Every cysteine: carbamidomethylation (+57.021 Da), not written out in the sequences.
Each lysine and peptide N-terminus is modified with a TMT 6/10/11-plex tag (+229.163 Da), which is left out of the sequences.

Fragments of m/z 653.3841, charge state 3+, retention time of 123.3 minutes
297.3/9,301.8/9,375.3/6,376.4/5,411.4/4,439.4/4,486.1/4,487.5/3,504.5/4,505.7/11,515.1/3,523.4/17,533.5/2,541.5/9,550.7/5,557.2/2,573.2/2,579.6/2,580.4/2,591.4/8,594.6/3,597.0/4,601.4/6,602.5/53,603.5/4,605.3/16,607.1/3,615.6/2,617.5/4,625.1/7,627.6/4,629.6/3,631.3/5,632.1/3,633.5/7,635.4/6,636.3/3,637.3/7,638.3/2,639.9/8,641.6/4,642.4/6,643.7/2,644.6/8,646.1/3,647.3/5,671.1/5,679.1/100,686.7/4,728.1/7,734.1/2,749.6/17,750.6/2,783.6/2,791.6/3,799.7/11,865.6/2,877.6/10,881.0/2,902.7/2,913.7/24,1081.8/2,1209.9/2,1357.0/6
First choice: EITIINPAQFPEK - confident
Mods: only the fixed ones; Cleavages seen: 5 of 12; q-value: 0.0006; Protein match: Translation factor Guf1, mitochondrial (Guf1, Q8C3X4); Protein positions: 433-445; Order not fixed by the main ion series: E1-I5, P7-A8, P11-K13
Peak assignments:
301.8 → y3 2+
439.4 → y5 2+
487.5 → y2-H2O
505.7 → y2 or b7 2+
523.4 → y7 2+
541.5 → b8 2+
602.5 → y3
603.5 → y3 isotope
605.3 → b9 2+
679.1 → b10 2+
749.6 → y4
750.6 → y4 isotope
799.7 → b5
877.6 → y5
913.7 → b6
1081.8 → b8
1209.9 → b9
1357.0 → b10

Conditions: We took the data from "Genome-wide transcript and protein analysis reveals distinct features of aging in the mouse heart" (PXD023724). Organism of origin: Mus musculus. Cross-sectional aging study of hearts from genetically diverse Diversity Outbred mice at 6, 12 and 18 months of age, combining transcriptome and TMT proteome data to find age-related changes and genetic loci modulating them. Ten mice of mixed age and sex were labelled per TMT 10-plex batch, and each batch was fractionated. Recorded for this sample: strain: Diversity Outbred; material: heart; mixed in run: 10 mice of ages 6, 12 and 18 months, both sexes. Proteolysis was carried out with trypsin. Setup: Orbitrap Fusion, CID. Fragments were measured at unit resolution, so match them within 0.5 m/z.